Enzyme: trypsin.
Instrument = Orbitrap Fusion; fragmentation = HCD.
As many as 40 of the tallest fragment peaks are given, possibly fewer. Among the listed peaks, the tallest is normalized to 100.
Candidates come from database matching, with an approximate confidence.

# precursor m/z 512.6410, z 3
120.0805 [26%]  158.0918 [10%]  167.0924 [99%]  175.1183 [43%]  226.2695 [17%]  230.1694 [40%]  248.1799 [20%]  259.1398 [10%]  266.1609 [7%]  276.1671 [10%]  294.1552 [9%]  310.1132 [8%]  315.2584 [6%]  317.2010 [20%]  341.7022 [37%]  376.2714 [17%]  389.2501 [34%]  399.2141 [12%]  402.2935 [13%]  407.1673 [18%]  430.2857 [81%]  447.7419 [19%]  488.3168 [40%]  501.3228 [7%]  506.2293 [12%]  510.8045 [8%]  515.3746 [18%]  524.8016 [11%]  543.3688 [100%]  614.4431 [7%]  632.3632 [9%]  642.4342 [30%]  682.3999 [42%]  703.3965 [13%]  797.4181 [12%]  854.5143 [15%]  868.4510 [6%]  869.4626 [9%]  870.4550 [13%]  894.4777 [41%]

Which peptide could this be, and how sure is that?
{"[TMT6plex]-SLLVPDH[Carbamidomethyl]VITR": "probable"}

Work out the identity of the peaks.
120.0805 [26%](unknown)  158.0918 [10%](y1-NH3+)  167.0924 [99%](unknown)  175.1183 [43%](y1+)  226.2695 [17%](unknown)  230.1694 [40%](intact tag)  248.1799 [20%](unknown)  259.1398 [10%](y2-NH3+)  266.1609 [7%](int. H[Carbamidomethyl]V-CO)  276.1671 [10%](y2+)  294.1552 [9%](int. H[Carbamidomethyl]V)  310.1132 [8%](int. DH[Carbamidomethyl])  315.2584 [6%](unknown)  317.2010 [20%](b1+)  341.7022 [37%](y5++)  376.2714 [17%](unknown)  389.2501 [34%](y3+)  399.2141 [12%](y6++)  402.2935 [13%](a2+)  407.1673 [18%](int. PDH[Carbamidomethyl])  430.2857 [81%](b2+)  447.7419 [19%](y7++)  488.3168 [40%](y4+)  501.3228 [7%](unknown)  506.2293 [12%](unknown)  510.8045 [8%](unknown)  515.3746 [18%](a3+)  524.8016 [11%](b7++)  543.3688 [100%](b3+)  614.4431 [7%](a4+)  632.3632 [9%](unknown)  642.4342 [30%](b4+)  682.3999 [42%](y5+)  703.3965 [13%](unknown)  797.4181 [12%](y6+)  854.5143 [15%](b6+)  868.4510 [6%](unknown)  869.4626 [9%](unknown)  870.4550 [13%](unknown)  894.4777 [41%](y7+)